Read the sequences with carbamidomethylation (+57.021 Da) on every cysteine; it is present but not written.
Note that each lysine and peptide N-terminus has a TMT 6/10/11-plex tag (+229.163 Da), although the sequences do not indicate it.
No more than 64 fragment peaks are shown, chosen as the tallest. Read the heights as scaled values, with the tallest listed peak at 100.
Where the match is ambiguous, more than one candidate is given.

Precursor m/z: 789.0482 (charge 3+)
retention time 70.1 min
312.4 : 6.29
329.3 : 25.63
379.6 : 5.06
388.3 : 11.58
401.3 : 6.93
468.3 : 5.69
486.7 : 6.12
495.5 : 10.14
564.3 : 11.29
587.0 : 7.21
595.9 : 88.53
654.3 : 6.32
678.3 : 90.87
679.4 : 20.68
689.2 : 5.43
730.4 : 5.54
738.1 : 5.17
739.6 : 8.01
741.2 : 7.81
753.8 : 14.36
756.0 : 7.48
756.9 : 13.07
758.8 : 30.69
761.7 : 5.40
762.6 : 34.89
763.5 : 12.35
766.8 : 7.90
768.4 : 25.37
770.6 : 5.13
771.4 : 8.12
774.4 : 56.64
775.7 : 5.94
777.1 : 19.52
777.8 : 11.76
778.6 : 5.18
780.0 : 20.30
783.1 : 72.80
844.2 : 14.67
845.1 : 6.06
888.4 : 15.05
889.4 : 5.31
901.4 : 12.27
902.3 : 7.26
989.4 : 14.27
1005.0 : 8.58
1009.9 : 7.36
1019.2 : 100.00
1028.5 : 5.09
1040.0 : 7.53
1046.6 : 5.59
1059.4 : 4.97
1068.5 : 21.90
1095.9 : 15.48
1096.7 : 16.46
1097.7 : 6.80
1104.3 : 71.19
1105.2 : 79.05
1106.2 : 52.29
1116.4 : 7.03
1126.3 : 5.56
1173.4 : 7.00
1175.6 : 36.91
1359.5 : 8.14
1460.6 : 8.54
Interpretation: GGGYNPLTGEGGGTCSWRPGR, 99%
Formula: C97[13C]4H154N31[15N]O32S
Mass error: -0.2 ppm
Backbone bonds with an ion: 11 of 20
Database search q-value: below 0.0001
Protein: Selenoprotein S (Selenos, Q9BCZ4)
Organism: Mus musculus
Order not shown by the fragments: G11-R18, P19-G20
Peak annotations: {"1019.2": "b18++", "678.3": "b5", "595.9": "y11++", "783.1": "prec-H2O+++", "1175.6": "b10", "329.3": "y3", "679.4": "b5 isotope", "1095.9": "b20++", "888.4": "b7", "844.2": "y16++", "989.4": "b8", "901.4": "y17++ or y7-NH3", "388.3": "b6++", "564.3": "b4", "495.5": "b8++", "1460.6": "y14-NH3", "1359.5": "y13-NH3", "739.6": "y14++", "1040.0": "y20++", "1009.9": "b18-H2O++", "401.3": "b3", "654.3": "y5-NH3", "468.3": "y4-NH3", "1046.6": "b9", "730.4": "y14-H2O++", "889.4": "b7 isotope", "1028.5": "b9-H2O"}

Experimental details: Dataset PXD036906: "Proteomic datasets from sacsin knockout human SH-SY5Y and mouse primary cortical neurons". Sample origin: Mus musculus. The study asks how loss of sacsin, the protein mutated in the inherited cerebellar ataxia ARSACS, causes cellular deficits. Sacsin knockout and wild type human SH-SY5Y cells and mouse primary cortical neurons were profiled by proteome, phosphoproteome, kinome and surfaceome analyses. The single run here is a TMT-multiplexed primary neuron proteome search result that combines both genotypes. The enzyme used for digestion was trypsin. Peptide fragmentation: CID. Fragment tolerance: 0.5 m/z.